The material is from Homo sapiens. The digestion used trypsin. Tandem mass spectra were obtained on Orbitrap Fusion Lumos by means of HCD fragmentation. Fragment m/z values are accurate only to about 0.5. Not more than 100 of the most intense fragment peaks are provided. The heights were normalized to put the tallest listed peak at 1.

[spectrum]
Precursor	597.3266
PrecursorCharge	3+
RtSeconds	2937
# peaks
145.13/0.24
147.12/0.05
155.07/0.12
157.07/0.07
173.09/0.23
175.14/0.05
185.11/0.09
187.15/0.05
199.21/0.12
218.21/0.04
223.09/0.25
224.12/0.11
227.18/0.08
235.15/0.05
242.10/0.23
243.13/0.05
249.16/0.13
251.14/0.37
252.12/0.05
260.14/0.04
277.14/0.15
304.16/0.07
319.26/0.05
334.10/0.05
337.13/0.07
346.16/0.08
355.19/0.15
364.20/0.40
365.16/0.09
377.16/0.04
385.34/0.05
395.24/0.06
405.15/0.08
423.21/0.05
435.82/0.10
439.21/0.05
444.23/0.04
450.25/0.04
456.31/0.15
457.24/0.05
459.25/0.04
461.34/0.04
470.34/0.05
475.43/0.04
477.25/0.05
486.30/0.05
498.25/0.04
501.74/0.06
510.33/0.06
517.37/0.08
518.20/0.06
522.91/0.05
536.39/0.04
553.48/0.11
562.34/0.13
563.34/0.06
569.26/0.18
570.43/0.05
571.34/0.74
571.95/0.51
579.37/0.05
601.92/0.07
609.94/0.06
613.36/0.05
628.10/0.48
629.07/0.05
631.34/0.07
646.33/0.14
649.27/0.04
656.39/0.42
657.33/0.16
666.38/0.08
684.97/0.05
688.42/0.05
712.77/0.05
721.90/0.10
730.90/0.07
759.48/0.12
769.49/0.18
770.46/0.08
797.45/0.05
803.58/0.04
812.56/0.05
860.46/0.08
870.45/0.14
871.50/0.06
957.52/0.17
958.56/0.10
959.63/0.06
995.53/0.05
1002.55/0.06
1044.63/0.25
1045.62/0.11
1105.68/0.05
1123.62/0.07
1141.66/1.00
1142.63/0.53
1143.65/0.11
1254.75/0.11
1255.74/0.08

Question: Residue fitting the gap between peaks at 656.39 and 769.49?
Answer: Taking the difference yields 113.10, in agreement with leucine or isoleucine (L/I), residue mass 113.08.

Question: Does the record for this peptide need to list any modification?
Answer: No modifications to list.

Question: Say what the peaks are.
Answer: y1 = 147.12, y2 = 218.21, y3 = 355.19, y4 = 456.31, y5 = 569.26, y6 = 656.39, y7 = 769.49, y8 = 870.45, y8²⁺ = 435.82, y9 = 957.52, y10 = 1044.63, y10²⁺ = 522.91, y11 = 1141.66, y11²⁺ = 571.34, y12 = 1254.75, y12²⁺ = 628.10, b2 = 173.09, b3 = 260.14, b4 = 423.21, b5 = 536.39, b6 = 649.27, y4-NH3 = 439.21, y11-H2O = 1123.62, y11-H2O²⁺ = 562.34, b2-H2O = 155.07, b3-H2O = 242.10, b4-H2O = 405.15, b6-H2O = 631.34, a2 = 145.13, a4 = 395.24, y4 isotope = 457.24, y5 isotope = 570.43, y6 isotope = 657.33, y7 isotope = 770.46, y8 isotope = 871.50, y9 isotope = 958.56, y10 isotope = 1045.62, y11 isotope = 1142.63, y12 isotope = 1255.74

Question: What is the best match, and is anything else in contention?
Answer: ATSYILPSSTLSLTHAK - 99%